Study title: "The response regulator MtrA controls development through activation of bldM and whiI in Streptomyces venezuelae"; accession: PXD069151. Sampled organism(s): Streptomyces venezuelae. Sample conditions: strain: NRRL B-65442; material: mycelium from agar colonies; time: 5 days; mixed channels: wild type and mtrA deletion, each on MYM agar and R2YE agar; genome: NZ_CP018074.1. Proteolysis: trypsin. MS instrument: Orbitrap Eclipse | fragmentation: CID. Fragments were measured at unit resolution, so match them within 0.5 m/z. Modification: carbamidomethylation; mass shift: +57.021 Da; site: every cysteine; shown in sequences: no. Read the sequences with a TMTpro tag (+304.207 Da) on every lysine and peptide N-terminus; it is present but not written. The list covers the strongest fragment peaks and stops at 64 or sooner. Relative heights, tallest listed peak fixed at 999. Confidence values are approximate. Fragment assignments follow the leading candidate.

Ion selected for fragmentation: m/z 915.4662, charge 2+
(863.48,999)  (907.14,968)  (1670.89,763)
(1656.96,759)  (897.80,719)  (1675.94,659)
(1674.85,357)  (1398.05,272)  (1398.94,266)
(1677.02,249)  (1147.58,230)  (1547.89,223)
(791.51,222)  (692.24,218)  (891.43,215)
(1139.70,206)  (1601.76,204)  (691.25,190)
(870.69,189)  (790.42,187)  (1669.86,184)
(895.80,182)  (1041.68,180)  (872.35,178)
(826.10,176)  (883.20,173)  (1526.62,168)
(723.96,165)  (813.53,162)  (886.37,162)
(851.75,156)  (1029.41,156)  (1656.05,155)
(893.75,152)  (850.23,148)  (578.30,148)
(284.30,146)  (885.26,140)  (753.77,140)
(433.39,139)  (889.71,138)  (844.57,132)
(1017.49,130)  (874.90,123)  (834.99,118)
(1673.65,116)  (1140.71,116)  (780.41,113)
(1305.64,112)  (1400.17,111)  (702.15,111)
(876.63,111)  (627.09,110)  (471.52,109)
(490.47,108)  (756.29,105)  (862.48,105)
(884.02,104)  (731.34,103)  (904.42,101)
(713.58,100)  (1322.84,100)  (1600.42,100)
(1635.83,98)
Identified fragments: y(4) at 578.30; y(5) +L at 691.25; y(6) +V at 790.42; y(7) +V at 889.71; y(8) +Q at 1017.49; b(1) +Q at 433.39; b(2) +G at 490.47; b(5) +GHE at 813.53; b(6)^2 +Q at 471.52; b(8) +VV at 1139.70; b(9)^2 +L at 627.09; b(12) +CQD at 1656.05; b(8) M+1 at 1140.71
Top hit: QGGHEQVVLCQDR [0.99]
Chemical formula: C69[13C]7H125N23[15N]2O25S; Share of listed intensity explained: 14%; Backbone bonds with an ion: 8 of 12; Observed mass: 1828.918 Da; Cleavage: one end was not made by the enzyme